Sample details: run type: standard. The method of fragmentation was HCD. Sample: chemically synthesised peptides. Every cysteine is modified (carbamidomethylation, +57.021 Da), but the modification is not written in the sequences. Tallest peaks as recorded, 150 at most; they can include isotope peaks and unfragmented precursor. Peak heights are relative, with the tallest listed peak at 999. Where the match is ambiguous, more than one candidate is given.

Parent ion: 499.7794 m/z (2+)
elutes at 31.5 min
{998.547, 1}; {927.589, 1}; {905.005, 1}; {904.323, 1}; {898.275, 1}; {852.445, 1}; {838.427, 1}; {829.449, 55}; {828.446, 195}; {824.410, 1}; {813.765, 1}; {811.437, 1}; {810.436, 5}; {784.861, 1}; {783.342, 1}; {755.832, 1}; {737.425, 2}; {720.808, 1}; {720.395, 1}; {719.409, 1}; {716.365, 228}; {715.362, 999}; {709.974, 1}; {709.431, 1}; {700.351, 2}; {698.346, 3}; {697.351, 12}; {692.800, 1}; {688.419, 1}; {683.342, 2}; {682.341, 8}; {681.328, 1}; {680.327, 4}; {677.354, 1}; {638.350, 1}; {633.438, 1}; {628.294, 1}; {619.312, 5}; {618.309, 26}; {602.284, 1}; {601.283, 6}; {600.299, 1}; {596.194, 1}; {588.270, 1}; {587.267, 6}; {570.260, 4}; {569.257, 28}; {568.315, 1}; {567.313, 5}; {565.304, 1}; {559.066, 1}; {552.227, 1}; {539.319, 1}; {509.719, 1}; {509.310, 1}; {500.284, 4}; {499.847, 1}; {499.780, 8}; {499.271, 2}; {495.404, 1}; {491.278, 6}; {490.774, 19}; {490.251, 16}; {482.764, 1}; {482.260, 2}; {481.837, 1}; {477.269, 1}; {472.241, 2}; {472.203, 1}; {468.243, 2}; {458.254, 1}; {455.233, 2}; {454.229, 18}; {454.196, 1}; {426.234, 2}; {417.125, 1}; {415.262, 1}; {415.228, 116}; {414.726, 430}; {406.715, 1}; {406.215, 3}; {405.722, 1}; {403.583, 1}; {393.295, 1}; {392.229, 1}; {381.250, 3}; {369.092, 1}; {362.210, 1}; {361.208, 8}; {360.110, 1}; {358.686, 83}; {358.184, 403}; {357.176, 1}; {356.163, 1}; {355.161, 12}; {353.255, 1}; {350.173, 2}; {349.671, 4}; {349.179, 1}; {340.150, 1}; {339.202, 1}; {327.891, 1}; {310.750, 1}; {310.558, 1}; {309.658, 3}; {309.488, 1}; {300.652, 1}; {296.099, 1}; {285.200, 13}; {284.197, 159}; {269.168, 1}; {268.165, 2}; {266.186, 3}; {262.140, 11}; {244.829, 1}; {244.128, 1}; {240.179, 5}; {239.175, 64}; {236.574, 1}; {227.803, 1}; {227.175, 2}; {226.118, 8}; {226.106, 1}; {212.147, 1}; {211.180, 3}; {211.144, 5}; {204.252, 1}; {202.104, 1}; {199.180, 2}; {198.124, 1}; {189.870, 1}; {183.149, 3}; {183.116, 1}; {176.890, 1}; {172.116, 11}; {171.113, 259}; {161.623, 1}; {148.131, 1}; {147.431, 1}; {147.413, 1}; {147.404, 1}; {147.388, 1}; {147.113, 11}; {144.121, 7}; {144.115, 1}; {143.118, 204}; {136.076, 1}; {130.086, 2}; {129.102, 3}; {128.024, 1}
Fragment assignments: y1-H2O = 129.102, y1-NH3 = 130.086, a2 = 143.118, a2 iso1 = 144.121, y1 = 147.113, b2 = 171.113, b2 iso1 = 172.116, internal LP-CO = 183.149, internal PQ-CO = 198.124, internal IL-CO = 199.180, internal LP = 211.144, internal LP iso1 = 212.147, internal PQ = 226.118, internal IL = 227.175, y2-H2O = 244.128, y2 = 262.140, b3-H2O = 266.186, b3 = 284.197, b3 iso1 = 285.200, y5-H2O^2 = 300.652, y5^2 = 309.658, internal LPQ = 339.202, y6-H2O^2 = 349.179, y6-NH3^2 = 349.671, y6-NH3^2 iso1 = 350.173, a4 = 353.255, internal PQE = 355.161, internal PQE iso1 = 356.163, internal QEV = 357.176, y6^2 = 358.184, y6^2 iso1 = 358.686, y3 = 361.208, y3 iso1 = 362.210, b4 = 381.250, y7-H2O^2 = 405.722, y7-NH3^2 = 406.215, y7-NH3^2 iso1 = 406.715, y7^2 = 414.726, y7^2 iso1 = 415.228, internal PQEV = 454.229, internal PQEV iso1 = 455.233, internal LPQE = 468.243, internal QEVD = 472.203, y4-H2O = 472.241, y4 = 490.251, precursor-H2O^2 = 490.774, precursor-H2O^2 iso1 = 491.278, precursor^2 = 499.780, precursor^2 iso1 = 500.284, b5 = 509.310, internal PQEVD = 569.257, internal PQEVD iso1 = 570.260, y5-H2O = 600.299, y5-NH3 = 601.283, y5-NH3 iso1 = 602.284, y5 = 618.309, y5 iso1 = 619.312, b6 = 638.350, y6-H2O = 697.351, y6 = 715.362, y6 iso1 = 716.365, b7-H2O = 719.409, b7-NH3 = 720.395, b7 = 737.425, y7-H2O = 810.436, y7-H2O iso1 = 811.437, y7 = 828.446, y7 iso1 = 829.449, b8 = 852.445, precursor = 998.547
Possible peptides:
#1 GILPQEVDK (confidence 99%)
Elemental formula: C44H75N11O15 | Matched intensity: 96% | Bond coverage: 7 of 8 | Measured neutral mass: 997.544 Da | Residues whose order the peaks leave open: G1-I2